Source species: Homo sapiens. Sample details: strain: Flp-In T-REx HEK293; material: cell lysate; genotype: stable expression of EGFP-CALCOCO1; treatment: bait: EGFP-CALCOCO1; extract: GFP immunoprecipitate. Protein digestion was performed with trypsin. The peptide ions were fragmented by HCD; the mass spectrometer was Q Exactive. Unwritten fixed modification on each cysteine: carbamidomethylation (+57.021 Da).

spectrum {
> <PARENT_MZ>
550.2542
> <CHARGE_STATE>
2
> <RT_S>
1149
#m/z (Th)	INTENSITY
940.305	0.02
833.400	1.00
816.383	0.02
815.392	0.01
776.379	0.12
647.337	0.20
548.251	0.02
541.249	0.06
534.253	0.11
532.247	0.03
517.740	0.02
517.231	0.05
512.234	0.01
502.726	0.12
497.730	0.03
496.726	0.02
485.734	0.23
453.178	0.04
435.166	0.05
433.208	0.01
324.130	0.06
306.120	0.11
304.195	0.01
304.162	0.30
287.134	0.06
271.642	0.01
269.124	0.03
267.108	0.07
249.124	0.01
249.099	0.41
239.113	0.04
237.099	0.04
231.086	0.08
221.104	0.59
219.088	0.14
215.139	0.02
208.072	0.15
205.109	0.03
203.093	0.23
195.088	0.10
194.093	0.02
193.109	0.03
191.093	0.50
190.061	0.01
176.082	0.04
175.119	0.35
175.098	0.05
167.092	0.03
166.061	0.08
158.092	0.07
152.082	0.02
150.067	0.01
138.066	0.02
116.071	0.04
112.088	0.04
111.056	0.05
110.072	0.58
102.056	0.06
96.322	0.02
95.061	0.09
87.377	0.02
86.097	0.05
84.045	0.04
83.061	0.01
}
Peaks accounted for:
- 175.119: y1 +R
- 304.162: y2 +E
- 433.208: y3 +E
- 534.253: y4 +T
- 647.337: y5 +I
- 776.379: y6 +E
- 833.400: y7 +G
- 485.734: y8++ +H
- 267.108: b2 +[Acetyl]-SH
- 324.130: b3 +G
- 453.178: b4 +E
- 158.092: y1-NH3
- 287.134: y2-NH3
- 517.231: y4-NH3
- 815.392: y7-H2O
- 249.099: b2-H2O
- 306.120: b3-H2O
- 435.166: b4-H2O
- 548.251: b5-H2O
- 102.056: a1
- 239.113: a2
- 541.249: p-H2O++
- 167.092: HG-CO internal
- 195.088: HG internal
- 215.139: IT internal
- 84.045: E-H2O immonium
- 86.097: L/I immonium
- 110.072: H immonium
- 112.088: R-NH3 immonium
Matches:
- [Acetyl]-SHGEITEER 0.90
Modifications: acetylation on the N-terminus
Elemental formula: C44H70N14O19
Monoisotopic mass: 1098.4942 Da
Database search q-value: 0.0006
Protein match: Calcium-binding and coiled-coil domain-containing protein 1 (CALCOCO1, Q9P1Z2)
Location: 208-216
Measured neutral mass: 1098.494 Da
Stretches of unproven order: none